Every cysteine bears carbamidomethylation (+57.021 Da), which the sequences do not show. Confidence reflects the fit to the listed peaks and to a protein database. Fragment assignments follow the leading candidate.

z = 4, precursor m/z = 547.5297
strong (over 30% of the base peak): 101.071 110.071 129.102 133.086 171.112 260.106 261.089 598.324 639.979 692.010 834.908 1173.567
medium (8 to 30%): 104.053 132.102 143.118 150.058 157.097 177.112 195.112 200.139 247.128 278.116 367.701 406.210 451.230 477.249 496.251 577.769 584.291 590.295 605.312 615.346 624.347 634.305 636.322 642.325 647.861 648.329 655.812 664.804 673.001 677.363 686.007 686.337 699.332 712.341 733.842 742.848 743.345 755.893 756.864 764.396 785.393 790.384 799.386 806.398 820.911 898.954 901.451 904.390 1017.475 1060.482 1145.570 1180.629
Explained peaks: 150.058 y(1)+ +M | 278.116 y(2)+ +Q | 406.210 y(3)+ +K | 477.249 y(4)+ +A | 677.363 y(6)+ +SI | 764.396 y(7)+ +S | 901.451 y(8)+ +H | 451.230 y(8)++ | 639.979 y(18)+++ | 673.001 y(19)+++ +V | 692.010 y(20)+++ +G | 171.112 b(2)+ +IG | 1173.567 b(12)+ | 799.386 b(16)++ | 260.106 y(2)-H2O+ | 261.089 y(2)-NH3+ | 790.384 b(16)-H2O++ | 143.118 a(2)+ | 1145.570 a(12)+ | 101.071 imm(Q) | 104.053 imm(M) | 110.071 imm(H)
Proposed sequence: IGVSSDRGLCGAIHSSIAKQM [99%]
PTMs: only the fixed ones | Chemical formula: C90H155N29O30S2 | Theoretical neutral mass: 2186.0936 Da | Precursor error: -1.8 ppm | Cleavages seen: 12 of 20 | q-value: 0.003 | Precursor neutral mass: 2186.090 Da

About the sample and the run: The sample material stems from Homo sapiens. The sample: material: prefrontal cortex, sarkosyl-insoluble filament extract; clinical group: FTLD-TDP type C; extract: sarkosyl-insoluble, chymotrypsin digest; fraction: 2. Digestion enzyme: chymotrypsin. Data were collected with HCD fragmentation on Q Exactive Plus.